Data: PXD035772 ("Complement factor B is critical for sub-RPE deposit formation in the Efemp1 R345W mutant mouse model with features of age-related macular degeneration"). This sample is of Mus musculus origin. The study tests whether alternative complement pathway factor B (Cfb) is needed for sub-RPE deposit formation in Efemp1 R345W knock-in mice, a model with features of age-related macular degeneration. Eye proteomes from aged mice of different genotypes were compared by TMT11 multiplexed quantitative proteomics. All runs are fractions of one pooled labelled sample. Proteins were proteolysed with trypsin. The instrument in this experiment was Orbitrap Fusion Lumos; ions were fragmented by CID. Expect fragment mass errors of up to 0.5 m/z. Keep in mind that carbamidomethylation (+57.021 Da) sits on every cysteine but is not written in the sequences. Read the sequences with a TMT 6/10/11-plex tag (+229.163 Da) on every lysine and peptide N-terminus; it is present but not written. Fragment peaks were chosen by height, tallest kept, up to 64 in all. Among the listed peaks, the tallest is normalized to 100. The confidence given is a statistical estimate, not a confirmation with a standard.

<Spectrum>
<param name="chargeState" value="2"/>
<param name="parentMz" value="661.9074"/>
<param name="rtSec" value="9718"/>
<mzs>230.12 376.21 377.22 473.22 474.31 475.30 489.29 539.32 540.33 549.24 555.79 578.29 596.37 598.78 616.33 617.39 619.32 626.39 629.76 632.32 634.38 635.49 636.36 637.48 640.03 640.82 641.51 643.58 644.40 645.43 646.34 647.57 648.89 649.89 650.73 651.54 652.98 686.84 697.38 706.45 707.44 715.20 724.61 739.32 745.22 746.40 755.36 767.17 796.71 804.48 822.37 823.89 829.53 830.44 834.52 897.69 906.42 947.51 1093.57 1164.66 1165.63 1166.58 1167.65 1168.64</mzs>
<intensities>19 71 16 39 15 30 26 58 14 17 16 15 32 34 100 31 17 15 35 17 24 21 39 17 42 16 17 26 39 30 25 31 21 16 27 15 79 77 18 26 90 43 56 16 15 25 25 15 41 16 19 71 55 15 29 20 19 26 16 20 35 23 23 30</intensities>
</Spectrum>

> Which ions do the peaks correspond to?
y1 +K 376.21, y2 +L 489.29, y3 +F 636.36, y4 +A 707.44, y5 +D 822.37, b4 616.33, b6 +AF 834.52, b7 +L 947.51, y5-H2O 804.48, a3 473.22, p-H2O++ 652.98, y1 iso1 377.22, b4 iso1 617.39, y3 iso1 637.48

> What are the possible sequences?
GTLDAFLK
Posterior probability: 99%
Competing matches: none

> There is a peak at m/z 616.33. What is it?
The ion b4 accounts for m/z 616.33: the first 4 residues (GTLD), charge 1+.